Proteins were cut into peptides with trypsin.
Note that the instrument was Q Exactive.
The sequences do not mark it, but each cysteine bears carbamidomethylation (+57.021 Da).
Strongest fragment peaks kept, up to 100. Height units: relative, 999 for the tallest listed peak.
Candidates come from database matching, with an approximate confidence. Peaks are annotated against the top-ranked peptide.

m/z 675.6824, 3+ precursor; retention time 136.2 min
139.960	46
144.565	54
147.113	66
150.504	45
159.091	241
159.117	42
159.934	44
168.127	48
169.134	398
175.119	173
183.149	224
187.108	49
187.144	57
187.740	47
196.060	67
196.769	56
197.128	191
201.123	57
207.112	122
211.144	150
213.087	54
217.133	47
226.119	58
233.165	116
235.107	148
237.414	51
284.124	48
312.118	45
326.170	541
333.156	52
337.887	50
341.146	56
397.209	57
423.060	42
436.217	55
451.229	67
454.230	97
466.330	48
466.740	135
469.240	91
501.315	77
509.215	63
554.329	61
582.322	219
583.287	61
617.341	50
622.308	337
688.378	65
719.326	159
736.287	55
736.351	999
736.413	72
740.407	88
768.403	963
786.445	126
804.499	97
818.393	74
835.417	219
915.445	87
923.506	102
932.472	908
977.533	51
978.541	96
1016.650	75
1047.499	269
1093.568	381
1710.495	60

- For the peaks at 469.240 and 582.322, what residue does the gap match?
  The two peaks differ by 113.082; this matches leucine or isoleucine (L/I), residue mass 113.084.

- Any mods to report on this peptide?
  No.

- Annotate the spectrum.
  175.119 y1
622.308 y5
736.351 y6
835.417 y7
932.472 y8
466.740 y8^2
1047.499 y9
469.240 b5
582.322 b6
768.403 b7
978.541 b9
1093.568 b10
719.326 y6-NH3
818.393 y7-NH3
915.445 y8-NH3
451.229 b5-H2O
226.119 b5-H2O^2
554.329 a6
740.407 a7
169.134 internal PV-CO
183.149 internal PL-CO
197.128 internal PV
211.144 internal PL
213.087 internal DP
284.124 internal PAD
326.170 internal PLD
341.146 internal GPAD
397.209 internal PADI
583.287 internal PADIW
159.091 W immonium

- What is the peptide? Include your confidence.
  1. KGPADIWPLDPVNGGWFR [0.99]